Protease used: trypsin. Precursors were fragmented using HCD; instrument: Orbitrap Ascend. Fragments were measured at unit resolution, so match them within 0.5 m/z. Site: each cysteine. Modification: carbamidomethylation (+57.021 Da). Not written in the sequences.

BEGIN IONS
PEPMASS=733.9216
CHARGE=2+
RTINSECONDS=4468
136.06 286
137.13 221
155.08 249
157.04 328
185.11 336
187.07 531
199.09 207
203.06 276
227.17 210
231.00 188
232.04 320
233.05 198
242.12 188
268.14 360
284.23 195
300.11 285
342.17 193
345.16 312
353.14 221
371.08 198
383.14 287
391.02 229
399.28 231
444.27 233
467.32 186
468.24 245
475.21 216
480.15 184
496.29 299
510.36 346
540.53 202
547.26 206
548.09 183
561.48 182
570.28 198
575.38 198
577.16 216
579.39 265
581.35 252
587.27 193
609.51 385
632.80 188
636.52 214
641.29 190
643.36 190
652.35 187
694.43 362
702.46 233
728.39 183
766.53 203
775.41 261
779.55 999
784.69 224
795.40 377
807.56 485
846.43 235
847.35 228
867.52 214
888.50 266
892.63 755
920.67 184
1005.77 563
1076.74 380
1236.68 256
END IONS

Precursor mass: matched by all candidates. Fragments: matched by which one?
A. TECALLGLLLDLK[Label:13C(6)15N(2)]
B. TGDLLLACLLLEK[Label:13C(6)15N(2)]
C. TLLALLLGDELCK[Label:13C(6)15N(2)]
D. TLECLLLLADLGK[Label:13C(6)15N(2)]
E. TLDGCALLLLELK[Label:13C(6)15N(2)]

Selected: A, TECALLGLLLDLK[Label:13C(6)15N(2)]. Matched b and y ions stand at 13 for A, 4 for B, 4 for C, 1 for D and 6 for E.

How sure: 99%
What each peak is: y_7+ 779.55 | y_8+ 892.63 | y_9+ 1005.77 | y_5+ 609.51 | y_10+ 1076.74 | y_2+ 268.14 | y_4+ 496.29 | y_3+ 383.14 | a_2+ 203.06 | y_11+ 1236.68 | y_1+ 155.08 | b_4-H2O+ 444.27 | b_3+ 391.02 | a_5+ 547.26 | b_5+ 575.38 | b_2+ 231.00